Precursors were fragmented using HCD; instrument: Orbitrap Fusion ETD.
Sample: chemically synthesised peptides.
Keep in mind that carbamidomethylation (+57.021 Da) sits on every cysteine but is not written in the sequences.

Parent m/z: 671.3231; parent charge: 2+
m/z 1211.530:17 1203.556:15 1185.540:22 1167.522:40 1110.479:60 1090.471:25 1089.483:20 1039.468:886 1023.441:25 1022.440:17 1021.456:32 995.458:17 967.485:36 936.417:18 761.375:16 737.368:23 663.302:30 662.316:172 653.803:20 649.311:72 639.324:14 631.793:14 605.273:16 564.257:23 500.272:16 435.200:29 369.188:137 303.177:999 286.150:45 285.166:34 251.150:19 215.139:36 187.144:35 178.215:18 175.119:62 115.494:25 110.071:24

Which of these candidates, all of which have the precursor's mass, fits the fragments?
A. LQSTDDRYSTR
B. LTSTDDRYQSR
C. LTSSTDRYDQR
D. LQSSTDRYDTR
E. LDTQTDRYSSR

C
Ion matches (b and y): 2 for A, 4 for B, 10 for C, 2 for D and 2 for E.

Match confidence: 99%
Assigned peaks: y1 = 175.12 | a2 = 187.14 | b2 = 215.14 | y2-H2O = 285.17 | y2-NH3 = 286.15 | y2 = 303.18 | y5++ = 369.19 | int. DRY = 435.20 | y9++ = 564.26 | b6 = 605.27 | p-H2O++ = 662.32 | y5 = 737.37 | b7 = 761.38 | y7-NH3 = 936.42 | b9-H2O = 1021.46 | b9-NH3 = 1022.44 | y8-NH3 = 1023.44 | b9 = 1039.47 | y9-NH3 = 1110.48 | b10 = 1167.52 | y10-NH3 = 1211.53